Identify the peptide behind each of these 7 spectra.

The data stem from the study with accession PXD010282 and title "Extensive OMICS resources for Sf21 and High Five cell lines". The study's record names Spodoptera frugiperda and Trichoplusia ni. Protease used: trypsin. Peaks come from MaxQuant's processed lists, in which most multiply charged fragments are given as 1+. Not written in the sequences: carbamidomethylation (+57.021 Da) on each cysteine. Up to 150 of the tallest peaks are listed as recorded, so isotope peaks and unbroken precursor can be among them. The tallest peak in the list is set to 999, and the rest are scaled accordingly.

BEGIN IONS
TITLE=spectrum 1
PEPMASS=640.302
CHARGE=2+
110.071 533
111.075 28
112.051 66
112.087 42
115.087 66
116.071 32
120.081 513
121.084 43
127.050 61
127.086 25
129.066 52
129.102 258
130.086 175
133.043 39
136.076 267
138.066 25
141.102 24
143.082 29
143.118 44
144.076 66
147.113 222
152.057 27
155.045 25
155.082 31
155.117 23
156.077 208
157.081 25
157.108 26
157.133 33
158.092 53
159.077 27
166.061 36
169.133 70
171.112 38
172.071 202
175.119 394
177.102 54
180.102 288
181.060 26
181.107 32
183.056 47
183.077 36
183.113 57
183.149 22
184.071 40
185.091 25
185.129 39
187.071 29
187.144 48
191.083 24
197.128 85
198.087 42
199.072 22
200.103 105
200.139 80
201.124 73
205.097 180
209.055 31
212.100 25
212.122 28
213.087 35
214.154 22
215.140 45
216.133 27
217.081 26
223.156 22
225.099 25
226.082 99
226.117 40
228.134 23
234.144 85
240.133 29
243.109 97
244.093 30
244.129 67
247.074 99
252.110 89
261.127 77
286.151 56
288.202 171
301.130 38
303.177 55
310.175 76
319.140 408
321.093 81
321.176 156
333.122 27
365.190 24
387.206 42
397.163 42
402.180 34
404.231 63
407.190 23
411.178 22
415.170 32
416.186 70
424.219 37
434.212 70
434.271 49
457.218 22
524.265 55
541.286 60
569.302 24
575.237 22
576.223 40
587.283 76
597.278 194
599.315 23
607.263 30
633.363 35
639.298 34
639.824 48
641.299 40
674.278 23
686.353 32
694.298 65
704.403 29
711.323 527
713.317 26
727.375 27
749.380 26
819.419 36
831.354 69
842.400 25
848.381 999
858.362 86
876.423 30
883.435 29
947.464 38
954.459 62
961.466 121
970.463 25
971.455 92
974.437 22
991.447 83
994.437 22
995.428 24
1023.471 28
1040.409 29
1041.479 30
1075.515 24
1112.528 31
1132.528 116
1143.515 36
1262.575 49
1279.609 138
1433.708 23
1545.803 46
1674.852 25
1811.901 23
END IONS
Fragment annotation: imm H 110.071 | imm H M+1 111.075 | imm R-NH3 112.087 | imm F 120.081 | imm F M+1 121.084 | imm Y 136.076 | int GN-CO 144.076 | y1-H2O 157.108 | y1-NH3 158.092 | int GN 172.071 | y1 175.119 | a2 177.102 | int NI-CO 200.139 | b2 205.097 | int NI 228.134 | int HN 252.110 | y2-NH3 286.151 | b3-H2O 301.130 | y2 303.177 | b3 319.140 | int NIH 365.190 | int HNY 415.170 | y6-NH3^2+ 416.186 | y4 597.278 | y5-NH3 694.298 | y5 711.323 | y6-NH3 831.354 | y6 848.381 | y7 961.466 | y8 1075.515 | y9 1132.528
Proposed peptide: FGNIHNYMQR
P(correct): 99%
Modified residues: none
Observed mass: 1278.589 Da

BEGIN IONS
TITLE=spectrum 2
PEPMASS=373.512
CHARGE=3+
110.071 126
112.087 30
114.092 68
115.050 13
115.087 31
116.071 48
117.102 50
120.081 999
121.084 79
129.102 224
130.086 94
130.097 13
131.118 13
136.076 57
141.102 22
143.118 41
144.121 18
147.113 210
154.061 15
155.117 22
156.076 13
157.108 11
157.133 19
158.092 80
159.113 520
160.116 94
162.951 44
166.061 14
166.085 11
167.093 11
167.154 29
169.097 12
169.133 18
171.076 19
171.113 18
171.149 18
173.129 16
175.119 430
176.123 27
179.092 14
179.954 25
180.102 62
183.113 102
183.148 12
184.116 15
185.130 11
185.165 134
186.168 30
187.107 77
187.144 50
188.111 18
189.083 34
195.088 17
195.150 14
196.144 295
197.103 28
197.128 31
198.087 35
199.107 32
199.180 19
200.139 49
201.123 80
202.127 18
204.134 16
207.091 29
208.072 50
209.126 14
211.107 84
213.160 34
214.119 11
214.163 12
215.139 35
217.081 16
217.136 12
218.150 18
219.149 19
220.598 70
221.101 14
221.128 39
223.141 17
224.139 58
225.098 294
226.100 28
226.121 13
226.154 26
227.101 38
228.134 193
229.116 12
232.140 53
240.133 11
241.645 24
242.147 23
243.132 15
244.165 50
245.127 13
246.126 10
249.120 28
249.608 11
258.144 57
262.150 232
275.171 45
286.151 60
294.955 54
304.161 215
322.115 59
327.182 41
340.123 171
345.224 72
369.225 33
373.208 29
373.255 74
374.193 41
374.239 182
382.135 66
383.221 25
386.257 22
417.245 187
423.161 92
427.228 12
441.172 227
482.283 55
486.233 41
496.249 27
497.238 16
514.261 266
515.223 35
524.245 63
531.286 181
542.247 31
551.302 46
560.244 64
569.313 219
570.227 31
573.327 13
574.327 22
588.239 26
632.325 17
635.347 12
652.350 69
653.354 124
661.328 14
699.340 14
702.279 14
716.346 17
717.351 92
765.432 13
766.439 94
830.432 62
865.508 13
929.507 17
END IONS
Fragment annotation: imm H 110.071 | imm R-NH3 112.087 | imm F 120.081 | imm F M+1 121.084 | y1-H2O 157.108 | y1-NH3 158.092 | y1 175.119 | y1 M+1 176.123 | a2 197.103 | int NL-CO 200.139 | y3^2+ 209.126 | int LE-CO 215.139 | int DT 217.081 | int TF-CO 221.128 | b2 225.098 | b2 M+1 226.100 | int NL 228.134 | int LE 243.132 | int TF 249.120 | y2-H2O 286.151 | y2 304.161 | b3-H2O 322.115 | b3 340.123 | y3 417.245 | b4-H2O 423.161 | b4 441.172 | y4-NH3 514.261 | y4 531.286 | a5 560.244 | b5-H2O 570.227 | b5 588.239 | y5-NH3 661.328 | b6 702.279
Proposed peptide: SHDTFNLER
P(correct): 99%
Modified residues: none
Observed mass: 1117.514 Da

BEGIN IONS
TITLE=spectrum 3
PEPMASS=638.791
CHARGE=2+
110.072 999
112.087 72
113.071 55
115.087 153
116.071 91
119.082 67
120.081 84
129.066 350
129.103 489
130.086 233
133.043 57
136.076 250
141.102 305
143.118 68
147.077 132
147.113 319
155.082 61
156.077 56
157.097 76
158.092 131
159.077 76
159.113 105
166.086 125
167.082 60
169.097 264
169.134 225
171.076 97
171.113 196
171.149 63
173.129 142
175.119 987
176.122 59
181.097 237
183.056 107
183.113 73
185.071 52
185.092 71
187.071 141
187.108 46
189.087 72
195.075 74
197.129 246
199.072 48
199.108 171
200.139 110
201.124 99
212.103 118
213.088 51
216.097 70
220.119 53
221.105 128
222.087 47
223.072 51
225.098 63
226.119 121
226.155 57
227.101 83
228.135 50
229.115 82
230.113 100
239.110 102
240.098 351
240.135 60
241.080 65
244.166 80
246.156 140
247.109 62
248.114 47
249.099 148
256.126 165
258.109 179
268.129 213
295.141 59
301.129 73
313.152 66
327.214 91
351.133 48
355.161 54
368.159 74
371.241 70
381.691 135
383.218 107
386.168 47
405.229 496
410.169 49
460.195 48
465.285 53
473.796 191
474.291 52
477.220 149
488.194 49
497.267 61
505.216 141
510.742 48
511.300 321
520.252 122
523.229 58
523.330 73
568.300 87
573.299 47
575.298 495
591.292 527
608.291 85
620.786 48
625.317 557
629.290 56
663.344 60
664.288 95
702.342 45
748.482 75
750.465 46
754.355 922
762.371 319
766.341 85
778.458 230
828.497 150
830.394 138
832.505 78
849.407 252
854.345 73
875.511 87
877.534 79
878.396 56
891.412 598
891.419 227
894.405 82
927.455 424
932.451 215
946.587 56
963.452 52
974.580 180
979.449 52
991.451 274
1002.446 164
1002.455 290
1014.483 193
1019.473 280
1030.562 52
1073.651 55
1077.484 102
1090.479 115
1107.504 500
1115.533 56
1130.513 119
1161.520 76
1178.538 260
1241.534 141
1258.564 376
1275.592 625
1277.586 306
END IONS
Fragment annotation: imm H 110.072 | imm R-NH3 112.087 | imm Y 136.076 | y1-NH3 158.092 | y1 175.119 | y1 M+1 176.122 | a2 230.113 | b2-H2O 240.098 | b2-NH3 241.080 | b2 258.109 | b3-H2O 368.159 | b3 386.168 | y3 405.229 | b4-H2O 505.216 | y4 520.252 | b4 523.229 | y5 591.292 | y6 754.355 | b7-H2O 854.345 | y7 891.412 | y8-NH3 1002.446 | y8 1019.473 | y9-NH3 1130.513
Proposed peptide: EQQHYADMVR
P(correct): 99%
Modified residues: none
Observed mass: 1275.567 Da

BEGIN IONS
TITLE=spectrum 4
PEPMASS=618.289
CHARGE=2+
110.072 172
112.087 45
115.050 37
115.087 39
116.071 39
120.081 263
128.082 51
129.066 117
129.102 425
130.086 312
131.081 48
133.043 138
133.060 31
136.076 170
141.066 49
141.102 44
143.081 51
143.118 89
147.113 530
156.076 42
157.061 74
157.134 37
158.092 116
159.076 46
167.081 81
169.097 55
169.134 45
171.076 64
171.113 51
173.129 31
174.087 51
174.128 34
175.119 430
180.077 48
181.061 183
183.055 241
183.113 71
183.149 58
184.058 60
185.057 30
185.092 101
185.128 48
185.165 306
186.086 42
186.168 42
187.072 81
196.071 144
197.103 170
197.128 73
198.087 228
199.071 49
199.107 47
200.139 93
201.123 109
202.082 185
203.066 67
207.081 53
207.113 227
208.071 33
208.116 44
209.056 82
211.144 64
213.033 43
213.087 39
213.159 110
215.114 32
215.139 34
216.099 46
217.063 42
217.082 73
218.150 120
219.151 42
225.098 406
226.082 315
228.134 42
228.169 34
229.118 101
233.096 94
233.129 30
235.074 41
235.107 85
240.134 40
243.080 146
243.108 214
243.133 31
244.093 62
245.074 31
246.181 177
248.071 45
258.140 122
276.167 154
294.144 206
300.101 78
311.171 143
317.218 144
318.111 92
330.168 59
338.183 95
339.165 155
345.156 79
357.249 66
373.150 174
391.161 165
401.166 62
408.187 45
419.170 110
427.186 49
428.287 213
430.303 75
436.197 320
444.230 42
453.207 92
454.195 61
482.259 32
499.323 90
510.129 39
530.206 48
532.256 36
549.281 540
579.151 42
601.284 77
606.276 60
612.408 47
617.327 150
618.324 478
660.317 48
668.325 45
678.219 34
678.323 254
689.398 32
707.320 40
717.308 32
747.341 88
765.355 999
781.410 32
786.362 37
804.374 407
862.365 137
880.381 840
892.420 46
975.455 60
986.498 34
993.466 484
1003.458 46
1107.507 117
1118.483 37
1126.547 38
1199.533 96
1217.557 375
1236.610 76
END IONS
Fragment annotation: imm R-NH3 112.087 | imm C(cam) 133.043 | y1-NH3 158.092 | y1 175.119 | a2 215.114 | b2-H2O 225.098 | b2-NH3 226.082 | b2 243.108 | y2 276.167 | int SEL 330.168 | b3-H2O 338.183 | b3-NH3 339.165 | y3-NH3 419.170 | y3 436.197 | b4-H2O 453.207 | b4-NH3 454.195 | y4-NH3 532.256 | y4 549.281 | y5-H2O 660.317 | y5 678.323 | y6-H2O 747.341 | y6 765.355 | y7-H2O 862.365 | y7 880.381 | y8-H2O 975.455 | y8 993.466 | y9 1107.507
Proposed peptide: QNLDSELCTR
P(correct): 99%
Modified residues: only the fixed ones
Observed mass: 1234.563 Da

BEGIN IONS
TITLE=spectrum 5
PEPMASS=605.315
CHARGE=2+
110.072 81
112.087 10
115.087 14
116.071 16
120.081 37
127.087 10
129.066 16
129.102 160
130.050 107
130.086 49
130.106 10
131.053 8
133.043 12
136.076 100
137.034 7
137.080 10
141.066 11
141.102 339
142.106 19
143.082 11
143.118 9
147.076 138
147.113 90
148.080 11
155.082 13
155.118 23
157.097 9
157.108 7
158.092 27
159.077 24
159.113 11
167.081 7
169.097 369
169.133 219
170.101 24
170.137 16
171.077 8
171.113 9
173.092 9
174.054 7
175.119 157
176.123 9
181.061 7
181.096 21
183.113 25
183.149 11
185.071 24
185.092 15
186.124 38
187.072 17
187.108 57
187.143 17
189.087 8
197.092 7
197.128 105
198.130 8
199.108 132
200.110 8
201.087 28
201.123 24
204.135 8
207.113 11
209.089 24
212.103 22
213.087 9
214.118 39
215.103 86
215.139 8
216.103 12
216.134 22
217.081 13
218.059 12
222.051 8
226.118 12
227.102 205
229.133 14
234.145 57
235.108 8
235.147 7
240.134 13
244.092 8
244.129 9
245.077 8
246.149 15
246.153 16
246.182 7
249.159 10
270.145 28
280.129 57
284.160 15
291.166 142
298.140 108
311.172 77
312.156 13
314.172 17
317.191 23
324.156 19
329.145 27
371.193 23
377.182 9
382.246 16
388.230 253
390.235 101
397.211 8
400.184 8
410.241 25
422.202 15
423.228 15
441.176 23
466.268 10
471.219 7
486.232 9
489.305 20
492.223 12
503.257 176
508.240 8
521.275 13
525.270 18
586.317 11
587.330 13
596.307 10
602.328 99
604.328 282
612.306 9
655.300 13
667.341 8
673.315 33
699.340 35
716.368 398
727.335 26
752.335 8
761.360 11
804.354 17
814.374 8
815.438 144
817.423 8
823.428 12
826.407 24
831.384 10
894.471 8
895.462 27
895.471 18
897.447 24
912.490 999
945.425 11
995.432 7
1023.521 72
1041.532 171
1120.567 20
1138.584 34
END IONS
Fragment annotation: imm R-NH3 112.087 | int AA-CO 115.087 | a2 141.102 | a2 M+1 142.106 | int AA 143.082 | y1-H2O 157.108 | y1-NH3 158.092 | int DA-CO 159.077 | b2 169.097 | int PV-CO 169.133 | b2 M+1 170.101 | int PV-CO M+1 170.137 | y1 175.119 | y1 M+1 176.123 | int VN-CO 186.124 | int DA 187.072 | int VD-CO 187.108 | int PV 197.128 | int PV M+1 198.130 | int PE-CO 199.108 | int PE-CO M+1 200.110 | int VN 214.118 | int VD 215.103 | int PE 227.102 | y2 246.153 | a3 270.145 | b3-H2O 280.129 | b3 298.140 | int PVN 311.172 | y3 317.191 | int PEP 324.156 | int NVD 329.145 | b4-H2O 377.182 | y4 388.230 | int NVDA 400.184 | int PVNV 410.241 | y5-NH3 486.232 | y5 503.257 | y10^2+ 521.275 | int PVNVD 525.270 | precursor-H2O^2+ 596.307 | y6 602.328 | y7-NH3 699.340 | y7 716.368 | y8 815.438 | y9-H2O 894.471 | y9-NH3 895.462 | y9 912.490 | y10-H2O 1023.521 | y10 1041.532 | y11-H2O 1120.567 | y11 1138.584
Proposed peptide: APEPVNVDAAAR
P(correct): 99%
Modified residues: none
Observed mass: 1208.615 Da

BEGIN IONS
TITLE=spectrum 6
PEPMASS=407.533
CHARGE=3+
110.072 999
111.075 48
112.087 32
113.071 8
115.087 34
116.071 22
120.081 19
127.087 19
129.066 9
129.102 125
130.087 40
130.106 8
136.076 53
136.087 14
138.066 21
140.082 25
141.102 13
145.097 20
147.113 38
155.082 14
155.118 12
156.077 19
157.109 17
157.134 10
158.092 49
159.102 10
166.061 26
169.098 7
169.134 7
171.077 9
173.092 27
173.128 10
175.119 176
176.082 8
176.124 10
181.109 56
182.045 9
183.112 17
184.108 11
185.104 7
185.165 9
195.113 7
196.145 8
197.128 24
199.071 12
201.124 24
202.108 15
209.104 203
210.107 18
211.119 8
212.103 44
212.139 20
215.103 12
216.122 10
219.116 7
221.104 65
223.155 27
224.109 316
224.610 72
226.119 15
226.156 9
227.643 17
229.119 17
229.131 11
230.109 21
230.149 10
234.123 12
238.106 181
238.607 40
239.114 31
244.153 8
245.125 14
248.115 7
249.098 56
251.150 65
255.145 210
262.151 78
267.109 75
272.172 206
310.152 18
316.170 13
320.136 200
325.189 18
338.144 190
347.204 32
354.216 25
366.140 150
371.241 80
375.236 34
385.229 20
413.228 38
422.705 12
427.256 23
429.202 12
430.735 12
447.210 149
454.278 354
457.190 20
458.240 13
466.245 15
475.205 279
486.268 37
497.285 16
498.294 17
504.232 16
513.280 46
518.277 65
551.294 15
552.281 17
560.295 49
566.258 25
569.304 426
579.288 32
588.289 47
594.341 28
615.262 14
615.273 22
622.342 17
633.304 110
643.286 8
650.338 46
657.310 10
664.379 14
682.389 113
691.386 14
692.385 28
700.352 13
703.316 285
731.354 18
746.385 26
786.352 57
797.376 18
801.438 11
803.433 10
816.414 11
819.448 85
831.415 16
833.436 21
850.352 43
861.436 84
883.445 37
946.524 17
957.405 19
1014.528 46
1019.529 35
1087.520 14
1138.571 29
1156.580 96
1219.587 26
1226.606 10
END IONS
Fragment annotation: imm H 110.072 | imm H M+1 111.075 | imm R-NH3 112.087 | y1-H2O 157.109 | y1-NH3 158.092 | int VP-CO 169.134 | y1 175.119 | y1 M+1 176.124 | a2 181.109 | int VP 197.128 | int LD-CO 201.124 | b2 209.104 | b2 M+1 210.107 | int HL-CO 223.155 | int LD 229.119 | b4^2+ 238.106 | b4^2+ M+1 238.607 | int EH-CO 239.114 | int EH-H2O 249.098 | int HL 251.150 | y2-NH3 255.145 | int EH 267.109 | y2 272.172 | a3 310.152 | b3-H2O 320.136 | b3 338.144 | y3-NH3 354.216 | y3 371.241 | a4 447.210 | y4-CH4SO 454.278 | b4-H2O 457.190 | b4 475.205 | y4 518.277 | a5 560.295 | y5-CH4SO 569.304 | b5 588.289 | y5 633.304 | y6-CH4SO 682.389 | b6 703.316 | y6 746.385 | b7-CH4SO 786.352 | y7-CH4SO 819.448 | b7 850.352 | y7 883.445 | y9-CH4SO 1019.529
Proposed peptide: HAEHLDM[Oxidation]VPR
P(correct): 99%
Modified residues: oxidation on M7
Observed mass: 1219.577 Da

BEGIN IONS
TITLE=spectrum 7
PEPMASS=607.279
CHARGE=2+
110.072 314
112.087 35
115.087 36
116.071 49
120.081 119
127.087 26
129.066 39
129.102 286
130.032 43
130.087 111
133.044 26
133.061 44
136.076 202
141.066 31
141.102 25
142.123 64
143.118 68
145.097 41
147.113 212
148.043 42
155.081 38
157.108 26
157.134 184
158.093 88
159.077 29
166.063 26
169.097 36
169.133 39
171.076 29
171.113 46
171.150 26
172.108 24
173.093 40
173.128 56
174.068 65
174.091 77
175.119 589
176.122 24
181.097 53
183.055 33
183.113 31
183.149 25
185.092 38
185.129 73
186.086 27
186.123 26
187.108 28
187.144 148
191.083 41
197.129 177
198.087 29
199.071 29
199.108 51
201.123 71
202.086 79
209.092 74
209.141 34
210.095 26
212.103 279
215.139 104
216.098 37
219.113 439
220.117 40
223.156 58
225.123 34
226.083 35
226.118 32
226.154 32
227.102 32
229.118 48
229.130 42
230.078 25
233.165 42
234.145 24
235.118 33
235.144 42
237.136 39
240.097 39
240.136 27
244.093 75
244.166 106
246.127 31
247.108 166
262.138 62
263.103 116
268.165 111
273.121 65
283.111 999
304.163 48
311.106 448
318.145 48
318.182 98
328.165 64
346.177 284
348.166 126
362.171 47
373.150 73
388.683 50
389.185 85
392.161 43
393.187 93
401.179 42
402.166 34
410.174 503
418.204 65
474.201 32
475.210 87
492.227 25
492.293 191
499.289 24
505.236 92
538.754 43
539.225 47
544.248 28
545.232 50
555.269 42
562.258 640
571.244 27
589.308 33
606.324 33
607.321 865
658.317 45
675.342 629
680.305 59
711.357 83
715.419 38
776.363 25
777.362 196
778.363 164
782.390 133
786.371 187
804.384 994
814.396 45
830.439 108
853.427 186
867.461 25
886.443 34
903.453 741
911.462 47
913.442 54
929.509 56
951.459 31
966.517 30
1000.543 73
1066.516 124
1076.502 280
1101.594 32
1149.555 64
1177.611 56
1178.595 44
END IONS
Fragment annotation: imm R-NH3 112.087 | imm Y 136.076 | int LG-CO 143.118 | y1-H2O 157.108 | y1-NH3 158.093 | int LG 171.113 | y1 175.119 | y1 M+1 176.122 | int VE-CO 201.123 | int NE-CO 216.098 | int NE-H2O 226.083 | int VE 229.118 | int NE 244.093 | b2-CH4SO 247.108 | y5-NH3^2+ 273.121 | a2 283.111 | y2 304.163 | b2 311.106 | b3-CH4SO 346.177 | b3-H2O 392.161 | y3-NH3 401.179 | b3 410.174 | y3 418.204 | y4 505.236 | y5-H2O 544.248 | y5-NH3 545.232 | y5 562.258 | y6-NH3 658.317 | y6 675.342 | y7-H2O 786.371 | y7 804.384 | y8 903.453 | y9 1066.516
Proposed peptide: M[Oxidation]YVELGSNER
P(correct): 99%
Modified residues: oxidation on M1
Observed mass: 1212.543 Da